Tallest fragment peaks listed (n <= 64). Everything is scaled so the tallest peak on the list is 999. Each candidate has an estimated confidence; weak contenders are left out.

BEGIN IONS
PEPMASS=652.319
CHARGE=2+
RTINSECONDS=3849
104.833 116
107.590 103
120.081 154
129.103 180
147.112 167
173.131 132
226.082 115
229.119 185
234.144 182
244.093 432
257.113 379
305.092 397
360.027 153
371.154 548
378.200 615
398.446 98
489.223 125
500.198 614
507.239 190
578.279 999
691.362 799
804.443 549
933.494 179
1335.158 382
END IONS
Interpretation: [Formyl]-DLNELIAEGSSK [90%]
Modified residues: formylation on the N-terminus
Matched intensity: 80%
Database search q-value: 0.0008
Source protein: 60S acidic ribosomal protein P2 (SMACR_00256, A0A8S9A4E6)
Taxon: Sordaria macrospora
Observed mass: 1302.623 Da
Fragment matches: y1-H2O at 129.103 | y1 at 147.112 | int NE-H2O at 226.082 | a2 at 229.119 | y2 at 234.144 | int NE at 244.093 | b2 at 257.113 | b3 at 371.154 | y4 at 378.200 | y5-H2O at 489.223 | b4 at 500.198 | y5 at 507.239 | y6 at 578.279 | y7 at 691.362 | y8 at 804.443 | y9 at 933.494

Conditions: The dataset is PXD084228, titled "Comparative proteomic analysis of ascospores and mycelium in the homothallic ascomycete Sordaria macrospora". The analysed material came from Sordaria macrospora. Sample details: genotype: wild type; medium: SWG medium. The peptides come from proteins digested with trypsin. How were the spectra acquired? On Q Exactive HF, using HCD.